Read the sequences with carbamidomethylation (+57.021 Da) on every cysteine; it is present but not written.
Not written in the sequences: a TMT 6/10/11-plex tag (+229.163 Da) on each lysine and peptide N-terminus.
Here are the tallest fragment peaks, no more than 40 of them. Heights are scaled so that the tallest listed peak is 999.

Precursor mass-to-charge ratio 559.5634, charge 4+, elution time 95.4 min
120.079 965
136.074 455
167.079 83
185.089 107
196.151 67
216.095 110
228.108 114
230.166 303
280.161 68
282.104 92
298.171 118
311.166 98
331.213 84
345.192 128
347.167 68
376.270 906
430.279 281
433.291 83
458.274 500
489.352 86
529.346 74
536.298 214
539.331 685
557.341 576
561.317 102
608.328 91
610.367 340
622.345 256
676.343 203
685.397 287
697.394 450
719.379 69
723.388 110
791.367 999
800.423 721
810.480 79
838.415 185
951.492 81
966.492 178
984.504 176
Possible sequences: {"DLVQDPSLLGGTISAYK": 0.99}
Formula: C95[13C]8H169N21[15N]2O31; Mass error: -14.3 ppm; Backbone bonds with an ion: 11 of 16; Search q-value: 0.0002; Source protein: Gephyrin (Gphn, Q8BUV3); Protein positions: 41-57; Organism: Mus musculus; Measured neutral mass: 2234.224 Da; Residues the ladder does not order: P6-S7, L8-T12
Assigned peaks:
120.079 965 unknown
136.074 455 imm Y
167.079 83 internal PS-H2O
185.089 107 internal PS
196.151 67 unknown
216.095 110 internal GGT
228.108 114 unknown
230.166 303 intact tag
280.161 68 internal PSL-H2O
282.104 92 unknown
298.171 118 internal PSL
311.166 98 unknown
331.213 84 unknown
345.192 128 b1
347.167 68 unknown
376.270 906 y1
430.279 281 a2
433.291 83 unknown
458.274 500 b2
489.352 86 unknown
529.346 74 a3
536.298 214 unknown
539.331 685 y2
557.341 576 b3
561.317 102 y9-NH3²⁺
608.328 91 unknown
610.367 340 y3
622.345 256 unknown
676.343 203 unknown
685.397 287 b4
697.394 450 y4
719.379 69 unknown
723.388 110 unknown
791.367 999 unknown
800.423 721 b5
810.480 79 y5
838.415 185 unknown
951.492 81 unknown
966.492 178 b7-H2O
984.504 176 b7

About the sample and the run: Sample origin: Mus musculus. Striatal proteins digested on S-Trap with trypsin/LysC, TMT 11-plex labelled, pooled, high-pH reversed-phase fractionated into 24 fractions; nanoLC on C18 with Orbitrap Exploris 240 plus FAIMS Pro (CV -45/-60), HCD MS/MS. Conditions of this sample: run type: fraction series; material: striatum; mixed conditions: vehicle + L-dopa and sitagliptin + L-dopa; fraction: fraction 07. The protein sample was treated with trypsin for digestion. Acquisition: HCD on Orbitrap Exploris 240.